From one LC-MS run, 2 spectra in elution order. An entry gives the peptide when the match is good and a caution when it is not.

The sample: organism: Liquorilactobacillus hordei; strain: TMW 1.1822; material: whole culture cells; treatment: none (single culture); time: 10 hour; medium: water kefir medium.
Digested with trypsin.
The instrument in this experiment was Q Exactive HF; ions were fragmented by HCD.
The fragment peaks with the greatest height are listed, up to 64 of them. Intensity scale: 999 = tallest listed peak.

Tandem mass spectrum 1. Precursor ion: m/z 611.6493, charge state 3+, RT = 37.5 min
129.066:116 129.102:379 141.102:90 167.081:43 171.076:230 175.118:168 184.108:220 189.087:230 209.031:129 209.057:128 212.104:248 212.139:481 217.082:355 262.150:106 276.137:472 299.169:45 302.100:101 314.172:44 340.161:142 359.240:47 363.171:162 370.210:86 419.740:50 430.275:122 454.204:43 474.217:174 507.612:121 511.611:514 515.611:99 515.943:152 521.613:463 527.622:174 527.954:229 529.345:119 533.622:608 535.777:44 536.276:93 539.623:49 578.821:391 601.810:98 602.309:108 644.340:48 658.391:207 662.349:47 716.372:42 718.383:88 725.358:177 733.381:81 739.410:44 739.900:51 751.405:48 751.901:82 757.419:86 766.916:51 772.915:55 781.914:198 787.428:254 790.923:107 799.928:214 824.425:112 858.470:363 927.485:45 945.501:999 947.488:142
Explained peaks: no assignments
Top candidate: unidentified
Observed mass: 1831.926 Da
Seems to contain ions of: M(ox)KSAEEVAALR, 2+, precursor 610.82. Ions: y1 175.118, b2 276.137, y3 359.240, b3 363.171, y4 430.275, y5 529.345, y6 658.391, y7 787.428, y8 858.470, y9 945.501

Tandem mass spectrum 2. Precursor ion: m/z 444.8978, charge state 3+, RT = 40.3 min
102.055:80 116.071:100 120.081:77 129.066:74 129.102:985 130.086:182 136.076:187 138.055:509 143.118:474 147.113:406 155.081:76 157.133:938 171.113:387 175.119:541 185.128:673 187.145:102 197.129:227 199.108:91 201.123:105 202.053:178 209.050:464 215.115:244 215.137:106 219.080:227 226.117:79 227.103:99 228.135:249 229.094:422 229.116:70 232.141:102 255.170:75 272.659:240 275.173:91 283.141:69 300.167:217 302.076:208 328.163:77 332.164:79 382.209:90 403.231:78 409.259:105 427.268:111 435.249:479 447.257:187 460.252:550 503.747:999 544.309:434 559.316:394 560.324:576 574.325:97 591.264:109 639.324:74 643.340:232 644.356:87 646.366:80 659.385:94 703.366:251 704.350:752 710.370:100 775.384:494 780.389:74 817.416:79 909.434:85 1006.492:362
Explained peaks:
ion	m/z
y8²⁺	503.747
y1-H2O	129.102
a2	143.118
y1	147.113
b2	171.113
y8	1006.492
b3	228.135
y1-NH3	130.086
y7	909.434
Imm-E	102.055
Imm-F	120.081
y6	780.389
Top candidate: VAGVPENEDFKK 95%
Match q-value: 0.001; Observed mass: 1331.672 Da